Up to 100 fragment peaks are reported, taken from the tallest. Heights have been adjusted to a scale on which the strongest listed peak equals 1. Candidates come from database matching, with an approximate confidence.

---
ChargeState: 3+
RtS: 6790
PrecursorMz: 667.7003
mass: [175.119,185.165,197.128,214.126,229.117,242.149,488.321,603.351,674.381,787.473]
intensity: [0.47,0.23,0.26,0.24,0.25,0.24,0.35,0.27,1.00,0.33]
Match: AAVETLTALDTQLADLVTR (prob. 90%)
Elemental formula: C86H149N23O31; Theoretical neutral mass: 2000.0790 Da; Error: +0.0 ppm; Share of listed intensity explained: 80%; Precursor neutral mass: 2000.079 Da; Residues the ladder does not order: A1-V3, E4-Q12, L16-T18
Peak labels: 674.381 = y6, 175.119 = y1, 488.321 = y4, 787.473 = y7, 603.351 = y5, 229.117 = VE internal, 242.149 = b3

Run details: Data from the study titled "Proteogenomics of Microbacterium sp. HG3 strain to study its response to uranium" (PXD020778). The sample is from Microbacterium sp. Digestion: trypsin. The mass spectrometer was Q Exactive HF.